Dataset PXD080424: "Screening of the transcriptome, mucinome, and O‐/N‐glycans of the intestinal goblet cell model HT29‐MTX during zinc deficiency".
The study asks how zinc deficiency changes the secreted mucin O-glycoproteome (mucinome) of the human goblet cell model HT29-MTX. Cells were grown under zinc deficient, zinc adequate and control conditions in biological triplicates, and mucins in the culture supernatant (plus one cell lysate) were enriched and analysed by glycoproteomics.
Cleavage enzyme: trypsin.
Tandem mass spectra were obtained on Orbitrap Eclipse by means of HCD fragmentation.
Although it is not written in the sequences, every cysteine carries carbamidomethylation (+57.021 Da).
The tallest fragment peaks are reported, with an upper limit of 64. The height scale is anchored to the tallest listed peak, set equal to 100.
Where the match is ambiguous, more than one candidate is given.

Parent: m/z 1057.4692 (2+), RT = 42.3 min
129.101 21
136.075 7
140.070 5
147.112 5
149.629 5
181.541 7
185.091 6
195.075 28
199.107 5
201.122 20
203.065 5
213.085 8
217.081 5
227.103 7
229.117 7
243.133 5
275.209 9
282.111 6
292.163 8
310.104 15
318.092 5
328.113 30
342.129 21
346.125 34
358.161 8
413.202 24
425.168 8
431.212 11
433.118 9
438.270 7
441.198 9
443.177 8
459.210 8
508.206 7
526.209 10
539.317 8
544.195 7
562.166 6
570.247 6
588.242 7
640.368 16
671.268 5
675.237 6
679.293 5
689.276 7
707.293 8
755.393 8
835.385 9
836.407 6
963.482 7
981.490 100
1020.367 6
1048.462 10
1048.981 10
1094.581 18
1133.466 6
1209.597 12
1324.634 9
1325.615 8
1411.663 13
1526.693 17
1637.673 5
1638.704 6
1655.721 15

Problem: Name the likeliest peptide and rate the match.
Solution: ETDIEDSDDIPEDTTYKK, high, 99%

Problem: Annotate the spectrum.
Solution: 129.101 = y1-H2O+, 136.075 = immonium Y, 147.112 = y1+, 199.107 = internal PE-CO, 201.122 = internal DI-CO, 203.065 = internal DS, 213.085 = b2-H2O+, 217.081 = internal TD, 227.103 = internal PE, 229.117 = internal DI, 243.133 = internal IE, 275.209 = y2+, 318.092 = internal DSD, 328.113 = b3-H2O+, 342.129 = internal PED, 346.125 = b3+, 358.161 = internal DIE, 431.212 = a4+, 433.118 = internal DSDD, 438.270 = y3+, 441.198 = b4-H2O+, 443.177 = internal PEDT, 459.210 = b4+, 539.317 = y4+, 570.247 = b5-H2O+, 588.242 = b5+, 640.368 = y5+, 707.293 = internal PEDTTY, 755.393 = y6+, 963.482 = y8-H2O+, 981.490 = y8+, 1020.367 = b9+, 1048.462 = precursor-H2O++, 1094.581 = y9+, 1133.466 = b10+, 1209.597 = y10+, 1324.634 = y11+, 1411.663 = y12+, 1526.693 = y13+, 1638.704 = y14-NH3+, 1655.721 = y14+